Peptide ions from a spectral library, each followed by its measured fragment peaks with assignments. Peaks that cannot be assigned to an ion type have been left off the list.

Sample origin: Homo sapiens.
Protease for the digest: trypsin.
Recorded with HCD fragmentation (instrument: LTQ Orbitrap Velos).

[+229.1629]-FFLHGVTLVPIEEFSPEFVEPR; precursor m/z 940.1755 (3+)
(110.071,732) (imm H); (120.081,111) (imm F); (175.119,184) (y1); (183.149,269) (internal PI-CO); (211.144,107) (internal PI); (227.103,125) (internal PE); (230.170,272) (whole tag); (255.145,127) (y2-NH3); (272.172,608) (y2); (340.187,118) (internal PIE);
(374.171,122) (internal PEF); (377.238,143) (b1); (387.729,587) (b4++); (416.239,1000) (b5++); (461.203,59) (internal EFSP); (465.774,209) (b6++); (469.230,74) (internal PIEE); (507.292,729) (b7-H2O++); (516.297,144) (b7++); (524.307,371) (b2);
(609.396,68) (a3); (637.391,929) (b3); (647.350,83) (y5); (774.450,200) (b4); (831.472,168) (b5); (873.446,181) (y7); (930.542,77) (b6); (960.479,70) (y8); (1107.546,96) (y9); (1365.632,74) (y11);
(1575.766,297) (y13)
Estimated probability: 99%

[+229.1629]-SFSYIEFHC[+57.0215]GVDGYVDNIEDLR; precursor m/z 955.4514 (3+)
(102.055,71) (imm E); (110.071,1000) (imm H); (120.081,402) (imm F); (136.076,194) (imm Y); (158.092,72) (y1-NH3); (175.119,297) (y1); (218.059,57) (internal C[+57.0215]G); (230.077,59) (internal DN); (230.170,276) (whole tag); (257.140,70) (internal FH-CO);
(271.177,93) (y2-NH3); (285.135,102) (internal FH); (288.203,806) (y2); (298.097,102) (internal HC[+57.0215]); (317.202,127) (b1); (329.146,51) (internal VDN); (403.230,76) (y3); (436.276,55) (a2); (464.271,140) (b2); (523.307,52) (a3);
(533.292,55) (b3-H2O); (551.303,462) (b3); (686.371,247) (a4); (696.356,95) (b4-H2O); (714.366,788) (b4); (759.400,295) (y6); (799.455,99) (a5); (827.450,433) (b5); (874.426,64) (y7); (1075.566,89) (a7);
(1103.561,195) (b7); (1193.579,223) (y10); (1308.605,77) (y11); (1464.697,63) (y13); (1624.727,51) (y14)
Estimated probability: 99%

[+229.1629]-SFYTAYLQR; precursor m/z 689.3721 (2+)
(101.071,113) (imm Q); (112.087,57) (imm R-NH3); (120.081,184) (imm F); (136.076,403) (imm Y); (158.092,77) (y1-NH3); (175.119,409) (y1); (230.170,1000) (whole tag); (286.151,102) (y2-NH3); (289.207,80) (a1); (317.202,139) (b1);
(336.155,77) (internal YTA); (436.276,78) (a2); (464.271,131) (b2); (627.334,159) (b3); (710.371,77) (b4-H2O); (728.382,224) (b4); (799.419,241) (b5); (962.481,59) (b6)
Estimated probability: 99%